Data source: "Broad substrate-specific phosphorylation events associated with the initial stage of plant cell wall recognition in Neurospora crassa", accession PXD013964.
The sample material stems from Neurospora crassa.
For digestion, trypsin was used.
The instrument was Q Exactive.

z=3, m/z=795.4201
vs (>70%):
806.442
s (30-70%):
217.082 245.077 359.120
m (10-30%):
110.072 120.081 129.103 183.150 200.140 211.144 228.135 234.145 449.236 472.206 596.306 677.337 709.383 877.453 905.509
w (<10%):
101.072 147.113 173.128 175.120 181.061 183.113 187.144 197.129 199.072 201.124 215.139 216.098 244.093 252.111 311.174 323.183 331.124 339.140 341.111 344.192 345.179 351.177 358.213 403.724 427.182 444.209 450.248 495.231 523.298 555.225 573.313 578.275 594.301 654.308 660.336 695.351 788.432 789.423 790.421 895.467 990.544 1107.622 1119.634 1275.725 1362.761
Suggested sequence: DENITVVGGHSGVTIVPLFSQSK (0.99)
PTMs: none | Monoisotopic mass: 2383.2383 Da | Matched intensity: 82% | Backbone bonds with an ion: 13 of 22 | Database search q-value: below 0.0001 | From protein: Malate dehydrogenase (tca-15, Q7S1D6) | Location: 187-209 | Taxon: Neurospora crassa
Peaks accounted for: 101.072 Q immonium; 110.072 H immonium; 120.081 F immonium; 129.103 y1-H2O; 147.113 y1; 173.128 internal-TV-CO; 183.113 internal-TV-H2O; 183.150 internal-PL-CO; 187.144 internal-IT-CO; 197.129 internal-VP; 200.140 internal-NI-CO; 201.124 internal-TV; 211.144 internal-PL; 215.139 internal-IT; 216.098 internal-SQ; 217.082 a2; 228.135 internal-NI; 234.145 y2; 244.093 internal-EN; 245.077 b2; 252.111 internal-GGH; 331.124 a3; 339.140 internal-GGHS; 341.111 b3-H2O; 344.192 y3-H2O; 345.179 y3-NH3; 351.177 internal-VGGH; 358.213 internal-PLF; 359.120 b3; 403.724 y7++; 444.209 a4; 449.236 y4; 472.206 b4; 596.306 y5; 654.308 b6-H2O; 660.336 internal-PLFSQS; 709.383 y6; 788.432 y7-H2O; 789.423 precursor-H2O+++; 806.442 y7; 905.509 y8; 1119.634 y10; 1275.725 y12; 1362.761 y13